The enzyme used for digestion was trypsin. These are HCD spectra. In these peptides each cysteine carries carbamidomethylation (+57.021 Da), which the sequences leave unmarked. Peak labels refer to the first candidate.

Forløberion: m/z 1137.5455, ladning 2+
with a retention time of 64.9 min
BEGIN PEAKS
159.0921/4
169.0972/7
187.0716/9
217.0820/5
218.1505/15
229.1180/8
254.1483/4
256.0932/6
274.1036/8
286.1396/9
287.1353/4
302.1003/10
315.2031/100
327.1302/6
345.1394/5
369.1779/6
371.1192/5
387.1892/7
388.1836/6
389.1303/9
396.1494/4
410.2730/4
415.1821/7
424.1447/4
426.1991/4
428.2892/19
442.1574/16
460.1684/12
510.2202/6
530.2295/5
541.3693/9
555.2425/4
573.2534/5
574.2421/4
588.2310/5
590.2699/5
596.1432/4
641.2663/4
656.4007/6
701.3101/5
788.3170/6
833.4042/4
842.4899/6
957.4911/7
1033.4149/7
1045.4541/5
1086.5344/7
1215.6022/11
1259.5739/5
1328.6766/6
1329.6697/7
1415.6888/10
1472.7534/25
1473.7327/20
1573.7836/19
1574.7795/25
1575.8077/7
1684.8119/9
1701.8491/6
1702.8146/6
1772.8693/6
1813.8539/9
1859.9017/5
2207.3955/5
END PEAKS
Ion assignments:
mz,ion
159.0921,Imm-W
169.0972,internal PA
187.0716,internal GE
217.0820,internal ES
218.1505,y2
229.1180,b2
256.0932,internal GES-H2O
274.1036,internal GES
286.1396,b3
287.1353,internal SAQ
302.1003,internal DGE
315.2031,y3
345.1394,internal GESA
387.1892,a4
388.1836,internal SAQT
389.1303,internal DGES
415.1821,b4
428.2892,y4
541.3693,y5
555.2425,b6-H2O
573.2534,b6
656.4007,y6
701.3101,b7
842.4899,y7
957.4911,y8
1086.5344,y9
1215.6022,y10
1328.6766,y11
1329.6697,y11 iso1
1415.6888,y12
1472.7534,y13
1573.7836,y14
1574.7795,y14 iso1
1684.8119,y15-NH3
1701.8491,y15
1772.8693,y16
1859.9017,y17
Proposed sequence: IDGESAQTGSLEEDWDLLPAK
Estimated confidence: confident
Not ruled out: none close
Mods: none
Backbone bonds with an ion: 18 of 20
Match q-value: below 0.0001
Measured neutral mass: 2273.076 Da
Residues the ladder does not order: I1-D2, A20-K21